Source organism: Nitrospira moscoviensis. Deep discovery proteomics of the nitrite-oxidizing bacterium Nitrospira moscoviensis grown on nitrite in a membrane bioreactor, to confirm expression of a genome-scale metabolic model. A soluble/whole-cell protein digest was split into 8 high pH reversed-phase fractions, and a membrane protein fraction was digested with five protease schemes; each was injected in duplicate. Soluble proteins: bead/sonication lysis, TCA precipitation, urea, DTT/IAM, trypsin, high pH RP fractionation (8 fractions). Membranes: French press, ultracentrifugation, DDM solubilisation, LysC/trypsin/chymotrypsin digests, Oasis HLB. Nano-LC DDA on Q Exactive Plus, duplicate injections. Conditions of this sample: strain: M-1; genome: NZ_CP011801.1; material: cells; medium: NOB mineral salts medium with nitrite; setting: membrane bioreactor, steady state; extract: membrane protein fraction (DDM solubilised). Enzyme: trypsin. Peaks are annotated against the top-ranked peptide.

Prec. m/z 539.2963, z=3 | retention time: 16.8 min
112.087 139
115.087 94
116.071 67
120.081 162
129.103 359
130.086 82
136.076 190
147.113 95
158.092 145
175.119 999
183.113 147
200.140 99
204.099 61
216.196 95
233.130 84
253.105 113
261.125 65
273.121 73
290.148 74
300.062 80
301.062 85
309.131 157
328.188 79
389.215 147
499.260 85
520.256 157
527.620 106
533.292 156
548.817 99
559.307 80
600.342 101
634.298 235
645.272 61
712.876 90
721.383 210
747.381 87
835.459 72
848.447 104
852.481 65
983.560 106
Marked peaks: 175.119 y1, 290.148 y2, 389.215 y3, 520.256 y4, 634.298 y5, 747.381 y6, 559.307 y9(2+), 499.260 b4, 328.188 b5(2+), 548.817 b9(2+), 721.383 b12(2+), 158.092 y1-NH3, 273.121 y2-NH3, 852.481 b7-NH3, 712.876 b12-NH3(2+), 200.140 a2, 533.292 precursor-H2O(3+), 112.087 immonium R-NH3
Top hit: QVRDRLTINMVDR
Match confidence: 0.99
Competing matches: n/a
Chemical formula: C66H118N24O21S | Calculated monoisotopic mass: 1614.8624 Da | Precursor mass error: +2.9 ppm | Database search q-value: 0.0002 | Measured neutral mass: 1614.867 Da | Residues the ladder does not order: Q1-D4, L6-T7